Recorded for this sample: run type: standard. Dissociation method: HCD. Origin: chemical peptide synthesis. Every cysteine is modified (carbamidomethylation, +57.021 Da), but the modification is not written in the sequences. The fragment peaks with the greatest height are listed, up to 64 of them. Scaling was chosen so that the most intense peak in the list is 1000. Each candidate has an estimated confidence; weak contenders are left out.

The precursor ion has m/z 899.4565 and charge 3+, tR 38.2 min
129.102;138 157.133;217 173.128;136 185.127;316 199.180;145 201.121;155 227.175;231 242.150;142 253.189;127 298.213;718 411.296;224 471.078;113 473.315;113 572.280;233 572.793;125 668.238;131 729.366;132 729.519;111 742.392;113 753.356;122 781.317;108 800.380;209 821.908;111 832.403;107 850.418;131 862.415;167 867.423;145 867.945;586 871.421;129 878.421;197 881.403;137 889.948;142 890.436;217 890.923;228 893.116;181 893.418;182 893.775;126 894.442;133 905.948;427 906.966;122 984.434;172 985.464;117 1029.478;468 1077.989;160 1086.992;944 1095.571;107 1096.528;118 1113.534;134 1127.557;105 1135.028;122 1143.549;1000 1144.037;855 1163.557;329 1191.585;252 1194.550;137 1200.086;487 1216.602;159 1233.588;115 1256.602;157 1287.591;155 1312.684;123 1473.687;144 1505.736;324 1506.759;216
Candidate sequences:
1. ALLLLDSCPAHPSSESLTSEDGRIK - high
Mods: only the fixed ones; Error: -0.4 ppm; Share of listed intensity explained: 49%; Bond coverage: 9 of 24; Order taken from the database: A1-L2, S7-C8, P9-A10, P12-D21, G22-K25
Fragment ions:
  129.102 y1-18
  157.133 a2
  173.128 int SL-28
  185.127 b2
  199.180 int LL-28
  201.121 int SL
  227.175 int LL
  298.213 b3
  411.296 b4
  473.315 y4
  821.908 y15^2+
  893.775 precursor-17^3+
  905.948 y17^2+
  1029.478 y19^2+
  1077.989 y20-18^2+
  1086.992 y20^2+
  1135.028 y21-17^2+
  1143.549 y21^2+
  1191.585 y22-17^2+
  1200.086 y22^2+
  1216.602 y11-18
  1256.602 y23^2+
  1505.736 y14